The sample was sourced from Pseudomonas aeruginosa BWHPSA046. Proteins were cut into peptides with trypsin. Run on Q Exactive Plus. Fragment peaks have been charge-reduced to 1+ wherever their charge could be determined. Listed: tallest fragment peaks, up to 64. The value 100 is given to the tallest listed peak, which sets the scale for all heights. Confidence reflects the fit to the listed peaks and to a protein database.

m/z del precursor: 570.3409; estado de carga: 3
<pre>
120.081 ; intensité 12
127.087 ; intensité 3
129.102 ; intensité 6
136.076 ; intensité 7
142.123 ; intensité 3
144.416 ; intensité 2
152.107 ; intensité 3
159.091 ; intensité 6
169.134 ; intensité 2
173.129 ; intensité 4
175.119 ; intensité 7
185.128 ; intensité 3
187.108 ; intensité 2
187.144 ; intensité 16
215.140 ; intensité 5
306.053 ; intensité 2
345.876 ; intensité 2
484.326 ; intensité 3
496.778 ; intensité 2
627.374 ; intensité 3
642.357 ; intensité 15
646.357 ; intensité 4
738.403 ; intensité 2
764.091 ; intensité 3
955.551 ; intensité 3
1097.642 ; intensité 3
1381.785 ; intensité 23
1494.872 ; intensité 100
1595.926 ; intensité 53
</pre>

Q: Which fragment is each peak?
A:
1494.872 → y12
1595.926 → y13
1381.785 → y11
187.144 → a2
175.119 → y1
215.140 → b2
646.357 → y5
627.374 → y10 2+
1097.642 → y9

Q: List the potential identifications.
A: LTLQRPQILETQLR
Confidence: 99%